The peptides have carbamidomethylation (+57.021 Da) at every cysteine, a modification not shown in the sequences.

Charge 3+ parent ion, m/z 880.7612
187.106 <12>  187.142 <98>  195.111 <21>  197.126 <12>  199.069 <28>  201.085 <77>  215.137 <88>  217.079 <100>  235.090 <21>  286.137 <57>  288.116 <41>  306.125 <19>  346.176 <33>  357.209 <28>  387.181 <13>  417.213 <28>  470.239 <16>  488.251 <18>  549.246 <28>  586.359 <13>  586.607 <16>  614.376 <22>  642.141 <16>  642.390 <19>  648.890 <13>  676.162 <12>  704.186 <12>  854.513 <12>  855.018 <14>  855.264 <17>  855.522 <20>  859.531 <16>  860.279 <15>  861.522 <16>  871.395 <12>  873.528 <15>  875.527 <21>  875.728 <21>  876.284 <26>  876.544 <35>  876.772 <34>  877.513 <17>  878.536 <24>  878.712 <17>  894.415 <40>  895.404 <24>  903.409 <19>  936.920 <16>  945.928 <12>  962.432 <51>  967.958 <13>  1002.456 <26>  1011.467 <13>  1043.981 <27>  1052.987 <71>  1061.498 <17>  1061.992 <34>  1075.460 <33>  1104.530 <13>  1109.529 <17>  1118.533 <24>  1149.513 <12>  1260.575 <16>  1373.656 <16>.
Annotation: y2-H2O (217.079), a2 (187.142), b2 (215.137), internal-AE (201.085), b21-H2O++ (1052.987), internal-GVE (286.137), y3-H2O (288.116), b18++ (894.415), b21++ (1061.992), b3 (346.176), b11 (1075.460), b4 (417.213), b20-H2O++ (1002.456), b22++ (1118.533), y2 (235.090), b9 (903.409), y3 (306.125), b5 (488.251), b22-H2O++ (1109.529), b13 (1260.575), b5-H2O (470.239), b14 (1373.656), b19++ (967.958), b20++ (1011.467), y4-H2O (387.181), b2-H2O (197.126)
Top hit: TLMAAGDKDGDGKIGVEEFSTLVAES
How sure: almost certain
Elemental formula: C112H182N28O43S
Monoisotopic mass: 2639.2636 Da
Bond coverage: 15 of 25
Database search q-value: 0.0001
Organism: Rattus norvegicus
Order not fixed by the main ion series: T1-L2, G6-D9, G10-D11, G12-K13, G15-E18, E25-S26

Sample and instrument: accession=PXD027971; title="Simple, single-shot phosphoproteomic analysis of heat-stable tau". Species in the dataset: Macaca mulatta and Rattus norvegicus. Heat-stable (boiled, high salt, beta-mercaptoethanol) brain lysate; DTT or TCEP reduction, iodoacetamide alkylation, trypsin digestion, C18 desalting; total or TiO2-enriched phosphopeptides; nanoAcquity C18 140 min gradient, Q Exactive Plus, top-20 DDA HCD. Digestion enzyme: trypsin.